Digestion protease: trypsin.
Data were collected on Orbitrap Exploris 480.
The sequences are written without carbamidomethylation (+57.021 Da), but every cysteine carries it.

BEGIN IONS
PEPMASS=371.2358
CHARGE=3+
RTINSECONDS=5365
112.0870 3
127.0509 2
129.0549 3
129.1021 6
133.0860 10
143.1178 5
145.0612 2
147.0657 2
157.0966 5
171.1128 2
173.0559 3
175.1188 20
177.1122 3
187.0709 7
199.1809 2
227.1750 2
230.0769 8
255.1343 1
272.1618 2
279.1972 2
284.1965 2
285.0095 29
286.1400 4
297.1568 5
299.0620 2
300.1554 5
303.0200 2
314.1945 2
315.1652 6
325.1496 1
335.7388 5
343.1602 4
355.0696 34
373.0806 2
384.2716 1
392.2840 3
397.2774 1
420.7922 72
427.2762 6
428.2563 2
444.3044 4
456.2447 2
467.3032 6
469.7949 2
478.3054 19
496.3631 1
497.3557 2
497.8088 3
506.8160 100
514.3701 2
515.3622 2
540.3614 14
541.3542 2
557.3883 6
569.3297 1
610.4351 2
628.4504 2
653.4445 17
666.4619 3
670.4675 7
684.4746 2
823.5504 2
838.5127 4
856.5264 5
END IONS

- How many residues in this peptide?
  It has 10 residues.

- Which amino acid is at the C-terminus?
  R (arginine).

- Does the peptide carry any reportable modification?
  No, none to report.

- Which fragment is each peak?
  y9 2+ (506.8160), y7 2+ (420.7922), y1 (175.1188), y8 2+ (478.3054), y5-NH3 (653.4445), y4-NH3 (540.3614), internal GDG (230.0769), y5 (670.4675), y3-NH3 (427.2762), a2 (129.1021), y4 (557.3883), b2 (157.0966), y5 2+ (335.7388), internal GL-CO (143.1178), internal GDGL (343.1602), y3 (444.3044), internal DGL (286.1400), internal GD (173.0559), Imm-R-NH3 (112.0870), y6 2+ (392.2840), y9-H2O 2+ (497.8088), y7-NH3 (823.5504), internal LL-CO (199.1809), internal GLL (284.1965), y4 2+ (279.1972), internal GL (171.1128), internal GD-CO (145.0612), y2-NH3 (314.1945), internal LL (227.1750), y8-NH3 2+ (469.7949), internal LLIR (496.3631), internal GLLL (397.2774)

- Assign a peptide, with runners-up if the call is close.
  VGDGLLLIRR
Confidence: 0.99
Alternatives: nothing close

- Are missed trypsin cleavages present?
  1, on the C-terminal side of R9.

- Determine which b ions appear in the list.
  b2.

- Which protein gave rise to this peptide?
  Prohibitin-1 (PHB1, P40961), residues 233 to 242.